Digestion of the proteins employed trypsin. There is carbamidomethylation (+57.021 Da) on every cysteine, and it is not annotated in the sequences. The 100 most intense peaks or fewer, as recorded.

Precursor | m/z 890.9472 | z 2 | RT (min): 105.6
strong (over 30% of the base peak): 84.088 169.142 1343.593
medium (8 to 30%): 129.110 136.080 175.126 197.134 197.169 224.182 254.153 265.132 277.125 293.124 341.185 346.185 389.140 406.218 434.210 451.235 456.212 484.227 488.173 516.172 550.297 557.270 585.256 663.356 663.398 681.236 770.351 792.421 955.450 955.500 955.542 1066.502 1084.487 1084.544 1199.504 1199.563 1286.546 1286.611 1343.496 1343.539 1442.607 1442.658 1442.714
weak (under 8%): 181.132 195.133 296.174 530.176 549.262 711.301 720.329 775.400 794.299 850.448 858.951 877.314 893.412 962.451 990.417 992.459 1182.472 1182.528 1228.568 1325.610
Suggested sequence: KLPVGSDEYELVFER
Reliability: 99%
Error: -13.7 ppm | Bond coverage: 12 of 14 | Measured neutral mass: 1779.880 Da | Order not fixed by the main ion series: K1-L2, F13-E14
Peak labels: y1 (175.126); b2-H2O (224.182); int. PVG (254.153); int. PVGS (341.185); y3-NH3 (434.210); y3 (451.235); int. PVGSD (456.212); y4 (550.297); int. PVGSDE (585.256); y5 (663.398); y13++ (770.351); y6-NH3 (775.400); y6 (792.421); y7 (955.500); y8-H2O (1066.502); y8 (1084.544); y9-NH3 (1182.528); y9 (1199.563); y10 (1286.611); y11-H2O (1325.610); y11 (1343.593); y12 (1442.658)